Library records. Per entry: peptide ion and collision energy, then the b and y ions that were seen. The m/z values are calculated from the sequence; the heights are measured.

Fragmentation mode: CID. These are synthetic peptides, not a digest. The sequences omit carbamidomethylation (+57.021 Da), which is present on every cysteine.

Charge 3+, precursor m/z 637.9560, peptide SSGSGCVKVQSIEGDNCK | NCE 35
    m/z = 232.093 | intensity = 3.0 | ion = b(3)
    m/z = 297.121 | intensity = 1.0 | ion = y(5)++
    m/z = 307.143 | intensity = 2.0 | ion = y(2)
    m/z = 319.125 | intensity = 5.0 | ion = b(4)
    m/z = 361.642 | intensity = 2.0 | ion = y(6)++
    m/z = 376.146 | intensity = 3.0 | ion = b(5)
    m/z = 382.174 | intensity = 2.0 | ion = b(8)++
    m/z = 418.184 | intensity = 10.0 | ion = y(7)++
    m/z = 421.186 | intensity = 9.0 | ion = y(3)
    m/z = 431.708 | intensity = 3.0 | ion = b(9)++
    m/z = 461.700 | intensity = 10.0 | ion = y(8)++
    m/z = 495.737 | intensity = 18.0 | ion = b(10)++
    m/z = 525.730 | intensity = 10.0 | ion = y(9)++
    m/z = 536.213 | intensity = 14.0 | ion = y(4)
    m/z = 539.253 | intensity = 17.0 | ion = b(11)++
    m/z = 575.264 | intensity = 8.0 | ion = y(10)++
    m/z = 593.235 | intensity = 85.0 | ion = y(5)
    m/z = 595.795 | intensity = 29.0 | ion = b(12)++
    m/z = 660.317 | intensity = 32.0 | ion = b(13)++
    m/z = 688.846 | intensity = 27.0 | ion = y(12)++
    m/z = 722.277 | intensity = 100.0 | ion = y(6)
    m/z = 746.341 | intensity = 7.0 | ion = b(15)++
    m/z = 763.340 | intensity = 9.0 | ion = b(8)
    m/z = 768.861 | intensity = 14.0 | ion = y(13)++
    m/z = 797.372 | intensity = 53.0 | ion = y(14)++
    m/z = 803.362 | intensity = 4.0 | ion = b(16)++
    m/z = 835.361 | intensity = 19.0 | ion = y(7)
    m/z = 840.888 | intensity = 24.0 | ion = y(15)++
    m/z = 862.409 | intensity = 16.0 | ion = b(9)
    m/z = 869.398 | intensity = 89.0 | ion = y(16)++
    m/z = 883.378 | intensity = 5.0 | ion = b(17)++
    m/z = 922.393 | intensity = 36.0 | ion = y(8)
    m/z = 990.467 | intensity = 9.0 | ion = b(10)
    m/z = 1050.452 | intensity = 3.0 | ion = y(9)
    m/z = 1077.499 | intensity = 5.0 | ion = b(11)
    m/z = 1149.521 | intensity = 2.0 | ion = y(10)
    m/z = 1190.583 | intensity = 3.0 | ion = b(12)

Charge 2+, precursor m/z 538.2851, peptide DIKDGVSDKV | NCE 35
    m/z = 229.118 | intensity = 4.0 | ion = b(2)
    m/z = 246.181 | intensity = 8.0 | ion = y(2)
    m/z = 357.213 | intensity = 2.0 | ion = b(3)
    m/z = 361.208 | intensity = 2.0 | ion = y(3)
    m/z = 415.698 | intensity = 6.0 | ion = b(8)++
    m/z = 424.230 | intensity = 41.0 | ion = y(8)++
    m/z = 448.240 | intensity = 9.0 | ion = y(4)
    m/z = 472.240 | intensity = 13.0 | ion = b(4)
    m/z = 479.746 | intensity = 6.0 | ion = b(9)++
    m/z = 480.772 | intensity = 100.0 | ion = y(9)++
    m/z = 529.262 | intensity = 17.0 | ion = b(5)
    m/z = 604.330 | intensity = 15.0 | ion = y(6)
    m/z = 628.330 | intensity = 7.0 | ion = b(6)
    m/z = 715.362 | intensity = 5.0 | ion = b(7)
    m/z = 719.357 | intensity = 25.0 | ion = y(7)
    m/z = 830.389 | intensity = 17.0 | ion = b(8)
    m/z = 847.452 | intensity = 17.0 | ion = y(8)
    m/z = 958.484 | intensity = 3.0 | ion = b(9)

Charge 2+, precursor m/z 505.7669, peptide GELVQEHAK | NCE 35
    m/z = 187.071 | intensity = 15.0 | ion = b(2)
    m/z = 218.150 | intensity = 6.0 | ion = y(2)
    m/z = 300.155 | intensity = 39.0 | ion = b(3)
    m/z = 306.659 | intensity = 1.0 | ion = y(5)++
    m/z = 355.209 | intensity = 10.0 | ion = y(3)
    m/z = 356.193 | intensity = 9.0 | ion = y(6)++
    m/z = 399.224 | intensity = 12.0 | ion = b(4)
    m/z = 412.735 | intensity = 100.0 | ion = y(7)++
    m/z = 477.256 | intensity = 3.0 | ion = y(8)++
    m/z = 484.251 | intensity = 27.0 | ion = y(4)
    m/z = 527.282 | intensity = 2.0 | ion = b(5)
    m/z = 612.310 | intensity = 93.0 | ion = y(5)
    m/z = 656.325 | intensity = 3.0 | ion = b(6)
    m/z = 711.378 | intensity = 69.0 | ion = y(6)
    m/z = 793.384 | intensity = 12.0 | ion = b(7)
    m/z = 824.462 | intensity = 28.0 | ion = y(7)
    m/z = 864.421 | intensity = 13.0 | ion = b(8)

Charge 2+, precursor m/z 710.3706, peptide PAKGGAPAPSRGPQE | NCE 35
    m/z = 297.192 | intensity = 7.0 | ion = b(3)
    m/z = 354.214 | intensity = 4.0 | ion = b(4)
    m/z = 411.235 | intensity = 2.0 | ion = b(5)
    m/z = 430.193 | intensity = 1.0 | ion = y(4)
    m/z = 482.272 | intensity = 35.0 | ion = b(6)
    m/z = 579.325 | intensity = 2.0 | ion = b(7)
    m/z = 586.294 | intensity = 2.0 | ion = y(5)
    m/z = 626.326 | intensity = 39.0 | ion = y(13)++
    m/z = 636.844 | intensity = 11.0 | ion = b(14)++
    m/z = 650.362 | intensity = 11.0 | ion = b(8)
    m/z = 661.844 | intensity = 8.0 | ion = y(14)++
    m/z = 770.379 | intensity = 21.0 | ion = y(7)
    m/z = 841.416 | intensity = 3.0 | ion = y(8)
    m/z = 938.469 | intensity = 100.0 | ion = y(9)
    m/z = 990.548 | intensity = 3.0 | ion = b(11)
    m/z = 1009.506 | intensity = 6.0 | ion = y(10)
    m/z = 1047.569 | intensity = 2.0 | ion = b(12)
    m/z = 1066.528 | intensity = 7.0 | ion = y(11)
    m/z = 1123.549 | intensity = 27.0 | ion = y(12)
    m/z = 1251.644 | intensity = 1.0 | ion = y(13)

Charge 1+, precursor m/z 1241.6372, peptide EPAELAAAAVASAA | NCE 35
    m/z = 682.341 | intensity = 5.2 | ion = b(7)
    m/z = 753.378 | intensity = 10.3 | ion = b(8)
    m/z = 824.415 | intensity = 25.9 | ion = b(9)
    m/z = 923.483 | intensity = 67.2 | ion = b(10)
    m/z = 994.520 | intensity = 89.6 | ion = b(11)
    m/z = 1081.552 | intensity = 29.3 | ion = b(12)
    m/z = 1152.589 | intensity = 100.0 | ion = b(13)

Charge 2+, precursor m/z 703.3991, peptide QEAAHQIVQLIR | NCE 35
    m/z = 258.108 | intensity = 4.4 | ion = b(2)
    m/z = 288.203 | intensity = 13.3 | ion = y(2)
    m/z = 329.146 | intensity = 6.7 | ion = b(3)
    m/z = 371.253 | intensity = 2.2 | ion = y(6)++
    m/z = 400.183 | intensity = 6.7 | ion = b(4)
    m/z = 401.287 | intensity = 20.0 | ion = y(3)
    m/z = 435.282 | intensity = 1.1 | ion = y(7)++
    m/z = 439.230 | intensity = 2.2 | ion = b(8)++
    m/z = 503.259 | intensity = 2.2 | ion = b(9)++
    m/z = 503.811 | intensity = 62.2 | ion = y(8)++
    m/z = 529.346 | intensity = 53.3 | ion = y(4)
    m/z = 537.242 | intensity = 20.0 | ion = b(5)
    m/z = 539.330 | intensity = 17.8 | ion = y(9)++
    m/z = 559.801 | intensity = 21.1 | ion = b(10)++
    m/z = 574.849 | intensity = 71.1 | ion = y(10)++
    m/z = 616.343 | intensity = 2.2 | ion = b(11)++
    m/z = 628.414 | intensity = 78.9 | ion = y(5)
    m/z = 639.370 | intensity = 20.0 | ion = y(11)++
    m/z = 665.300 | intensity = 22.2 | ion = b(6)
    m/z = 741.498 | intensity = 66.7 | ion = y(6)
    m/z = 778.384 | intensity = 12.2 | ion = b(7)
    m/z = 869.557 | intensity = 100.0 | ion = y(7)
    m/z = 877.453 | intensity = 15.6 | ion = b(8)
    m/z = 1005.511 | intensity = 5.6 | ion = b(9)
    m/z = 1006.616 | intensity = 66.7 | ion = y(8)
    m/z = 1077.653 | intensity = 21.1 | ion = y(9)
    m/z = 1118.595 | intensity = 11.1 | ion = b(10)
    m/z = 1148.690 | intensity = 25.6 | ion = y(10)
    m/z = 1231.679 | intensity = 17.8 | ion = b(11)
    m/z = 1277.732 | intensity = 2.2 | ion = y(11)

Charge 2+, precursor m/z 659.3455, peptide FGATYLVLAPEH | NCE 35
    m/z = 205.097 | intensity = 1.0 | ion = b(2)
    m/z = 276.134 | intensity = 2.0 | ion = b(3)
    m/z = 285.119 | intensity = 3.0 | ion = y(2)
    m/z = 377.182 | intensity = 4.0 | ion = b(4)
    m/z = 382.172 | intensity = 63.0 | ion = y(3)
    m/z = 453.209 | intensity = 100.0 | ion = y(4)
    m/z = 471.258 | intensity = 2.0 | ion = y(8)++
    m/z = 521.782 | intensity = 14.0 | ion = y(9)++
    m/z = 540.245 | intensity = 11.0 | ion = b(5)
    m/z = 557.301 | intensity = 2.0 | ion = y(10)++
    m/z = 566.293 | intensity = 46.0 | ion = y(5)
    m/z = 585.811 | intensity = 4.0 | ion = y(11)++
    m/z = 665.362 | intensity = 11.0 | ion = y(6)
    m/z = 752.398 | intensity = 23.0 | ion = b(7)
    m/z = 778.446 | intensity = 29.0 | ion = y(7)
    m/z = 865.482 | intensity = 66.0 | ion = b(8)
    m/z = 936.519 | intensity = 53.0 | ion = b(9)
    m/z = 941.509 | intensity = 14.0 | ion = y(8)
    m/z = 1042.557 | intensity = 7.0 | ion = y(9)
    m/z = 1113.594 | intensity = 2.0 | ion = y(10)
    m/z = 1162.614 | intensity = 3.0 | ion = b(11)

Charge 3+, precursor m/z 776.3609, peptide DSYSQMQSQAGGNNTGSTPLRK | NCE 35
    m/z = 366.130 | intensity = 2.0 | ion = b(3)
    m/z = 453.162 | intensity = 4.0 | ion = b(4)
    m/z = 487.275 | intensity = 2.0 | ion = y(9)++
    m/z = 513.351 | intensity = 5.0 | ion = y(4)
    m/z = 544.296 | intensity = 1.0 | ion = y(10)++
    m/z = 572.807 | intensity = 6.0 | ion = y(11)++
    m/z = 581.220 | intensity = 4.0 | ion = b(5)
    m/z = 601.318 | intensity = 19.0 | ion = y(12)++
    m/z = 614.398 | intensity = 3.0 | ion = y(5)
    m/z = 636.836 | intensity = 18.0 | ion = y(13)++
    m/z = 701.430 | intensity = 11.0 | ion = y(6)
    m/z = 712.261 | intensity = 10.0 | ion = b(6)
    m/z = 744.382 | intensity = 27.0 | ion = y(15)++
    m/z = 758.452 | intensity = 20.0 | ion = y(7)
    m/z = 808.411 | intensity = 43.0 | ion = y(16)++
    m/z = 840.319 | intensity = 3.0 | ion = b(7)
    m/z = 873.931 | intensity = 68.0 | ion = y(17)++
    m/z = 927.351 | intensity = 2.0 | ion = b(8)
    m/z = 937.961 | intensity = 38.0 | ion = y(18)++
    m/z = 973.543 | intensity = 6.0 | ion = y(9)
    m/z = 981.477 | intensity = 100.0 | ion = y(19)++
    m/z = 1055.410 | intensity = 4.0 | ion = b(9)
    m/z = 1063.008 | intensity = 19.0 | ion = y(20)++
    m/z = 1090.985 | intensity = 1.0 | ion = b(21)++
    m/z = 1126.447 | intensity = 3.0 | ion = b(10)

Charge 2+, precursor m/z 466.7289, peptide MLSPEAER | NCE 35
    m/z = 175.119 | intensity = 3.0 | ion = y(1)
    m/z = 245.132 | intensity = 36.0 | ion = b(2)
    m/z = 301.151 | intensity = 10.0 | ion = y(5)++
    m/z = 304.162 | intensity = 3.0 | ion = y(2)
    m/z = 332.164 | intensity = 65.0 | ion = b(3)
    m/z = 344.667 | intensity = 15.0 | ion = y(6)++
    m/z = 375.199 | intensity = 7.0 | ion = y(3)
    m/z = 401.209 | intensity = 5.0 | ion = y(7)++
    m/z = 429.217 | intensity = 1.0 | ion = b(4)
    m/z = 504.241 | intensity = 3.0 | ion = y(4)
    m/z = 558.259 | intensity = 2.0 | ion = b(5)
    m/z = 601.294 | intensity = 100.0 | ion = y(5)
    m/z = 629.296 | intensity = 2.0 | ion = b(6)
    m/z = 688.326 | intensity = 89.0 | ion = y(6)
    m/z = 758.339 | intensity = 2.0 | ion = b(7)
    m/z = 801.410 | intensity = 7.0 | ion = y(7)

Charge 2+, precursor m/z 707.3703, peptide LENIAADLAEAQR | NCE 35
    m/z = 243.134 | intensity = 9.1 | ion = b(2)
    m/z = 303.178 | intensity = 9.1 | ion = y(2)
    m/z = 344.193 | intensity = 3.0 | ion = y(6)++
    m/z = 357.177 | intensity = 27.3 | ion = b(3)
    m/z = 374.215 | intensity = 42.4 | ion = y(3)
    m/z = 401.706 | intensity = 3.0 | ion = y(7)++
    m/z = 437.225 | intensity = 6.1 | ion = y(8)++
    m/z = 470.261 | intensity = 27.3 | ion = b(4)
    m/z = 472.743 | intensity = 6.1 | ion = y(9)++
    m/z = 503.257 | intensity = 87.9 | ion = y(4)
    m/z = 529.285 | intensity = 9.1 | ion = y(10)++
    m/z = 541.298 | intensity = 39.4 | ion = b(5)
    m/z = 574.294 | intensity = 75.8 | ion = y(5)
    m/z = 586.307 | intensity = 27.3 | ion = y(11)++
    m/z = 612.335 | intensity = 33.3 | ion = b(6)
    m/z = 650.828 | intensity = 24.2 | ion = y(12)++
    m/z = 687.378 | intensity = 75.8 | ion = y(6)
    m/z = 727.362 | intensity = 15.1 | ion = b(7)
    m/z = 802.405 | intensity = 63.6 | ion = y(7)
    m/z = 840.446 | intensity = 36.4 | ion = b(8)
    m/z = 873.442 | intensity = 100.0 | ion = y(8)
    m/z = 911.483 | intensity = 45.5 | ion = b(9)
    m/z = 944.480 | intensity = 97.0 | ion = y(9)
    m/z = 1040.526 | intensity = 30.3 | ion = b(10)
    m/z = 1057.564 | intensity = 12.1 | ion = y(10)
    m/z = 1111.563 | intensity = 12.1 | ion = b(11)
    m/z = 1171.607 | intensity = 15.1 | ion = y(11)
    m/z = 1239.622 | intensity = 15.1 | ion = b(12)